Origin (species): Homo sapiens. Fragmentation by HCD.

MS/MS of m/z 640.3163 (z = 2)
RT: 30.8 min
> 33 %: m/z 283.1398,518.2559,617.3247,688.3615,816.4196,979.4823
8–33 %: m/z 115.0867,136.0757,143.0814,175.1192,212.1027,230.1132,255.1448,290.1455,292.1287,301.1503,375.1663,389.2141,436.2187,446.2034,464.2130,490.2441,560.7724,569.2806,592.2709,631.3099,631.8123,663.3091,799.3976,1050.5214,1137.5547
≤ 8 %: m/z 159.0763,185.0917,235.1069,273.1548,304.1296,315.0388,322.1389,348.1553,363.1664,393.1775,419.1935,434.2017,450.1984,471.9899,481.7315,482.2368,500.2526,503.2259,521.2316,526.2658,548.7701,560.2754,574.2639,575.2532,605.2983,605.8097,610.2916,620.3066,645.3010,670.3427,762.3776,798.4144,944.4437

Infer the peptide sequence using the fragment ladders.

The precursor ion at m/z 640.3163 carries charge 2+, so its neutral mass is 1278.618 Da.

y ions, from the C-terminus, starting at water plus a proton (19.018):
y1 175.1192: +156.1014 = R
y2 290.1455: +115.0263 = D
y3 389.2141: +99.0686 = V
y4 518.2559: +129.0418 = E
y5 617.3247: +99.0688 = V
y6 688.3615: +71.0368 = A
y7 816.4196: +128.0581 = Q
y8 979.4823: +163.0627 = Y
y9 1050.5214: +71.0391 = A
y10 1137.5547: +87.0333 = S
What is left from the last y ion to MH+: 142.07 = a mass that would fit A + A

b fragments, read from the N-terminus, starting with one proton (1.007):
b2 143.0814: +142.0741 = a mass that would fit A + A
b3 230.1132: +87.0318 = S
b4 301.1503: +71.0371 = A
b5 464.2130: +163.0627 = Y
b6 592.2709: +128.0579 = Q
b7 663.3091: +71.0382 = A
b8 762.3776: +99.0685 = V

Together the steps give {142.0741}SAYQAVEVDR, with each open stretch written as its mass.

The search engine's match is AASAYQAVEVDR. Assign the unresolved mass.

The gap of 142.0741 is AA, calculated 142.074.
The whole peptide comes to 1278.620 Da, against 1278.618 measured.

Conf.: 99%
Annotated peaks:
| m/z | ion |
|---|---|
| 175.1192 | y1 |
| 290.1455 | y2 |
| 389.2141 | y3 |
| 518.2559 | y4 |
| 617.3247 | y5 |
| 688.3615 | y6 |
| 816.4196 | y7 |
| 979.4823 | y8 |
| 490.2441 | y8^2+ |
| 1050.5214 | y9 |
| 1137.5547 | y10 |
| 569.2806 | y10^2+ |
| 143.0814 | b2 |
| 230.1132 | b3 |
| 301.1503 | b4 |
| 464.2130 | b5 |
| 592.2709 | b6 |
| 663.3091 | b7 |
| 762.3776 | b8 |
| 798.4144 | y7-18 |
| 799.3976 | y7-17 |
| 481.7315 | y8-17^2+ |
| 560.2754 | y10-18^2+ |
| 212.1027 | b3-18 |
| 283.1398 | b4-18 |
| 446.2034 | b5-18 |
| 574.2639 | b6-18 |
| 645.3010 | b7-18 |
| 115.0867 | a2 |
| 273.1548 | a4 |
| 436.2187 | a5 |
| 631.3099 | prec-18^2+ |
| 159.0763 | int(AS) |
| 235.1069 | int(AY) |
| 292.1287 | int(YQ) |
| 304.1296 | int(SAY-18) |
| 322.1389 | int(SAY) |
| 363.1664 | int(AYQ) |
| 393.1775 | int(ASAY) |
| 434.2017 | int(AYQA) |
| 450.1984 | int(SAYQ) |
| 136.0757 | imm. Y |
| 482.2368 | y8-17^2+ 13C |
| 631.8123 | prec-18^2+ 13C |